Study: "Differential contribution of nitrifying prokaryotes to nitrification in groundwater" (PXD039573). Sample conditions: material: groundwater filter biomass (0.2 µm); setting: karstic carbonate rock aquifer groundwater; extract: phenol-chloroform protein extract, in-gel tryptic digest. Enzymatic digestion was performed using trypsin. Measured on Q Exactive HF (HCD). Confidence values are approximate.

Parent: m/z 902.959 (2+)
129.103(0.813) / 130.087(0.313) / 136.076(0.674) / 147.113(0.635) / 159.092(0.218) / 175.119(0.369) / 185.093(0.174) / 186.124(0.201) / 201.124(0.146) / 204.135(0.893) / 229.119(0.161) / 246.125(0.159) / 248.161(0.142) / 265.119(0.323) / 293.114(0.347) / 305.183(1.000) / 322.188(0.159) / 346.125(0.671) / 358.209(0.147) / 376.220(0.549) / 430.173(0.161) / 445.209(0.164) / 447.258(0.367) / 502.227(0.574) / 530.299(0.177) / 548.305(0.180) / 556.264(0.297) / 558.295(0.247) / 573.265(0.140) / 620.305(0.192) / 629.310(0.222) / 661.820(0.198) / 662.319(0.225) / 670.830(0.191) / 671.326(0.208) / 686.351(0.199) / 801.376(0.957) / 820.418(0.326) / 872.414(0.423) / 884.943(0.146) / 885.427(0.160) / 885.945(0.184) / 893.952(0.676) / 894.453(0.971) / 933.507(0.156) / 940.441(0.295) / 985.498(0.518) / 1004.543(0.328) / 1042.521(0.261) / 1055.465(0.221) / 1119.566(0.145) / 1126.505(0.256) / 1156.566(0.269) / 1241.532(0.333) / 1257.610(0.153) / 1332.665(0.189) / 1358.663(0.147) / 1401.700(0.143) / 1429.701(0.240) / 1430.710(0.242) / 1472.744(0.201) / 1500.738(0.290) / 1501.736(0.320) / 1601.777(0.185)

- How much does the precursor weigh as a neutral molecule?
  The m/z less the proton mass (1.00728), all multiplied by 2, is 1803.903 Da.

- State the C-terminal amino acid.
  Lysine (K).

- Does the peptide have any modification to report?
  Modifications to report: none.

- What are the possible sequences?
  ERTDALDALGNTTAATGK
Chance of being right: 0.98
Competing matches: none in contention

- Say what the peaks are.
  129.103 is y1-H2O | 130.087 is y1-NH3 | 147.113 is y1 | 186.124 is y2-H2O | 201.124 is int. LD-CO | 204.135 is y2 | 229.119 is int. LD | 305.183 is y3 | 358.209 is y4-H2O | 376.220 is y4 | 447.258 is y5 | 502.227 is b4 | 530.299 is y6-H2O | 548.305 is y6 | 573.265 is b5 | 620.305 is b12-H2O(2+) | 629.310 is b12(2+) | 670.830 is b13-H2O(2+) | 671.326 is b13-NH3(2+) | 686.351 is b6 | 801.376 is b7 | 820.418 is y9 | 872.414 is b8 | 893.952 is p-H2O(2+) | 894.453 is p-NH3(2+) | 933.507 is y10 | 985.498 is b9 | 1004.543 is y11 | 1042.521 is b10 | 1119.566 is y12 | 1156.566 is b11 | 1257.610 is b12 | 1358.663 is b13 | 1401.700 is y15-NH3 | 1429.701 is b14 | 1430.710 is b14 13C | 1472.744 is a15 | 1500.738 is b15 | 1501.736 is b15 13C | 1601.777 is b16

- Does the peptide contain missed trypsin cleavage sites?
  Uncut after R2; total 1.

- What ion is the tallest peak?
  Ion: y3. m/z: 305.183. Corresponds to the last 3 residues (TGK), charge 1+.